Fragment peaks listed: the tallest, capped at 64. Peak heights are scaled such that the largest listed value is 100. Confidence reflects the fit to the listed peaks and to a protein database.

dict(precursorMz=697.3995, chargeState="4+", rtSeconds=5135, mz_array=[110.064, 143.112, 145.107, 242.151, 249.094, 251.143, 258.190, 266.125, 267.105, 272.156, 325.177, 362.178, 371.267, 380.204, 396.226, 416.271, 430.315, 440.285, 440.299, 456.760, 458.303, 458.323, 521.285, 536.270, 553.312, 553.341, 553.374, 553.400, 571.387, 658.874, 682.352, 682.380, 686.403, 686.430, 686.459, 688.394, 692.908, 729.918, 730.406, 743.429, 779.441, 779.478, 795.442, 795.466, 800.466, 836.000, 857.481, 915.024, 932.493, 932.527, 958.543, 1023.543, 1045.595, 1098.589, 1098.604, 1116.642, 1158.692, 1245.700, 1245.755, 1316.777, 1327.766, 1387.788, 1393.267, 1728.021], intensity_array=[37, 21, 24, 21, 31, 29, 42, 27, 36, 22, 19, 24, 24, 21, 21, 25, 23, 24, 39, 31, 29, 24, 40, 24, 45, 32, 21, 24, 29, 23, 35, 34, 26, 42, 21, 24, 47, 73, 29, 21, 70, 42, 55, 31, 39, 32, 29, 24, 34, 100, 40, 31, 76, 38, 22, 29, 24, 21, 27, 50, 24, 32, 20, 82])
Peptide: (+144.10)-ILSIDGGGTTGIVAAASILHLEHQIR, probability 0.99
Mods: an iTRAQ 4-plex tag on the N-terminus | Precursor mass error: +4.2 ppm | Bonds covered: 21 of 25 | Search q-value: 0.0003 | Observed mass: 2785.569 Da | Order taken from the database: L2-S3, H23-R26
Labelled peaks:
145.107: tag ion
242.151: internal-QI
258.190: b_1+
266.125: internal-HQ
430.315: a_3+
440.299: b_3-H2O+
458.303: b_3+
553.312: y_4+
553.374: b_4-H2O+
571.387: b_4+
658.874: y_11++
682.352: y_5+
686.430: b_5+
729.918: y_13++
743.429: b_6+
779.441: y_14++
795.442: y_6+
800.466: b_7+
836.000: y_15++
857.481: b_8+
915.024: y_17++
932.493: y_7+
958.543: b_9+
1045.595: y_8+
1098.589: b_11-H2O+
1158.692: y_9+
1245.700: y_10+
1387.788: y_12+
1728.021: y_16+

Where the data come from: The sample analysed here came from Arabidopsis thaliana. Conditions of this sample: material: root; fraction: SCX fraction 48. The digesting enzyme was trypsin. MS/MS acquired on TripleTOF 5600.